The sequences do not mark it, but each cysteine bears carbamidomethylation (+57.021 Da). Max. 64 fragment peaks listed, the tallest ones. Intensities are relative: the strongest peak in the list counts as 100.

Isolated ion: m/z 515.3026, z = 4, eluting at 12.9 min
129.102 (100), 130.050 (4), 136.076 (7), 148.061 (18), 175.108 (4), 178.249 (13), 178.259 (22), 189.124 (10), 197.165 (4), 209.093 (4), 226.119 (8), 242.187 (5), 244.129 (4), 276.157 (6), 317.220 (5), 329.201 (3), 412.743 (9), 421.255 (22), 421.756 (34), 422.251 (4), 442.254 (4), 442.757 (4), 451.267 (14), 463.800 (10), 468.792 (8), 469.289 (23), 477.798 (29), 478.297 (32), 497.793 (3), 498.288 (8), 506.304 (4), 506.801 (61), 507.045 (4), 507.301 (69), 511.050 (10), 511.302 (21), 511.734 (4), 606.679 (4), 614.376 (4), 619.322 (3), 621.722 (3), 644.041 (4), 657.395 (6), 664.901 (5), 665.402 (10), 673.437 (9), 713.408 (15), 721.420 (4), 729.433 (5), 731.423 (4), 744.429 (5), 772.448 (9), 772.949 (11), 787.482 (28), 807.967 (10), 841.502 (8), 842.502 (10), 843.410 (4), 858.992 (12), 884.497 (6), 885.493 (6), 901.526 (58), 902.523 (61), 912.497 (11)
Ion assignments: {"y1": 148.061, "y2": 276.157, "y6": 657.395, "y6 2+": 329.201, "y7": 744.429, "y11 2+": 614.376, "y12 2+": 664.901, "y14 2+": 772.448, "y15 2+": 807.967, "y18 3+": 644.041, "b2": 242.187, "b16 2+": 842.502, "y1-H2O": 130.050, "precursor-NH3 4+": 511.050, "precursor-NH3 4+ isotope": 511.302, "y14 2+ isotope": 772.949}
ID: KLTTASQTNIKKSPGKVKE (high)
Monoisotopic mass: 2057.1845 Da
Precursor error: -1.5 ppm
Intensity explained: 14%
Cleavages seen: 11 of 18
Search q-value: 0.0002
Source protein: U3 small nucleolar RNA-associated protein NOL7 (NOL7, Q9UMY1)
Protein positions: 121-139
Order not shown by the fragments: S6-Q7, N9-K12, P14-K16

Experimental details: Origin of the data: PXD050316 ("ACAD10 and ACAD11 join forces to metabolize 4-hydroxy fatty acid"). Species sampled: Homo sapiens. Sample details: material: cell lysate affinity pull-down; extract: anti-HA pull-down. The proteins were cleaved with Glu-C. The spectra come from Orbitrap Fusion Lumos, and fragmentation was by HCD.